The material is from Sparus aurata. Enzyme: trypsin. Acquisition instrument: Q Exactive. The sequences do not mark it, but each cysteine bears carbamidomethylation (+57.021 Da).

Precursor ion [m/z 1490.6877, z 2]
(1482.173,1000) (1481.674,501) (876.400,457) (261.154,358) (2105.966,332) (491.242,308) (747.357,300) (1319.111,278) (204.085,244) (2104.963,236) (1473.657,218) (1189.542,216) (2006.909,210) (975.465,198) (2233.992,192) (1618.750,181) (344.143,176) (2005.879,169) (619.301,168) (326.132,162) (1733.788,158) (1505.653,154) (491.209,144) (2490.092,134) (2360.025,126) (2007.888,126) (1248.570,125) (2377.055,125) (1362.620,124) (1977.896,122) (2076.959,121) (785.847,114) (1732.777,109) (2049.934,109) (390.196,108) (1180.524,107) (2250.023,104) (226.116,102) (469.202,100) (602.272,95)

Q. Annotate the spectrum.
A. y2 at 261.154, b3-H2O at 326.132, b3 at 344.143, y3 at 390.196, b4 at 491.209, y4 at 491.242, y5-NH3 at 602.272, y5 at 619.301, y6 at 747.357, y7 at 876.400, y8 at 975.465, y21-NH3++ at 1180.524, y10 at 1248.570, y23++ at 1319.111, y11 at 1362.620, prec-H2O++ at 1481.674, prec-NH3++ at 1482.173, b14 at 1505.653, b15 at 1618.750, b16 at 1732.777, b16 isotope at 1733.788, y16 at 1977.896, b18 at 2005.879, a19 at 2076.959, b19 at 2104.963, b19 isotope at 2105.966, b20 at 2233.992, y21-NH3 at 2360.025, y21 at 2377.055, b22 at 2490.092

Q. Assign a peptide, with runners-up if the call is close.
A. EVDFIGAAEACRGEINSWVEQQTENK
Chance of being right: 0.99
Alternative assignments: none